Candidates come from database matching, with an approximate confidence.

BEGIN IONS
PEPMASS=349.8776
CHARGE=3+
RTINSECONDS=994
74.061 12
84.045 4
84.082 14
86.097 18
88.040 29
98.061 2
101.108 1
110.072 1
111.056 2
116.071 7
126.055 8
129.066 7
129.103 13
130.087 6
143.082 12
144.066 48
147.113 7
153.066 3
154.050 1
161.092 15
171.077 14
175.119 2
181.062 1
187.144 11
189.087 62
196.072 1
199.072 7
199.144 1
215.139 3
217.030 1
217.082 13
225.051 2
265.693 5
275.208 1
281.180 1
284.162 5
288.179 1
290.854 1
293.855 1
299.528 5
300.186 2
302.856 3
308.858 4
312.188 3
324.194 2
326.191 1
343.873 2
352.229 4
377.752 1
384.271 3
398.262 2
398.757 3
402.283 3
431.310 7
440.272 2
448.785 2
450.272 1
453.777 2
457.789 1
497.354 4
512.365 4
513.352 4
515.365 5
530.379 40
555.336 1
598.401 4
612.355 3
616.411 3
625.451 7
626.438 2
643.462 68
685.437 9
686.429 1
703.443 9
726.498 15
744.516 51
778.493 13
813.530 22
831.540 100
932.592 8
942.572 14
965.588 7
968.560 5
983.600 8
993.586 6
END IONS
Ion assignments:
y1 +K: 147.113
y1^2+: 74.061
y2 +K: 275.208
y3 +R: 431.310
y4 +V: 530.379
y4^2+: 265.693
y5 +I: 643.462
y6 +T: 744.516
y7 +S: 831.540
y8 +T: 932.592
b2 +DT: 217.082
y1-H2O: 129.103
y1-NH3: 130.087
y4-H2O: 512.365
y4-NH3: 513.352
y5-NH3: 626.438
y6-H2O: 726.498
y7-H2O: 813.530
y8-H2O^2+: 457.789
b2-H2O: 199.072
a1: 88.040
a2: 189.087
precursor-H2O^3+: 343.873
int TI-CO: 187.144
int TI: 215.139
int VRK: 384.271
int IVRK: 497.354
K-NH3 immonium: 84.082
L/I immonium: 86.097
K immonium: 101.108
Leading candidate: DTSTIVRKK 0.99
PTMs: none; Precursor error: +2.4 ppm; Intensity explained: 66%; Backbone bonds with an ion: 8 of 8; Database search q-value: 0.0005; From protein: Striatin (STRN, O43815); Location: 262-270; Residues whose order the peaks leave open: none

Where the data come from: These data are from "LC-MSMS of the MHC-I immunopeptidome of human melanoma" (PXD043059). Material from Homo sapiens was analysed. The study maps the MHC class I immunopeptidome of human melanoma to identify tumor antigens for immunotherapy. HLA class I-bound peptides were immunopurified and sequenced by LC-MS/MS, and the peptides were identified against sample-specific databases built from RNA-sequencing. The deposited runs come from several melanoma samples (cell lines or tumor tissues), each injected once or twice, with no treatment groups. Sample conditions: extract: MHC class I immunoprecipitated peptides. Data were acquired on peptides that had not been treated with a protease. Recorded on orbitrap.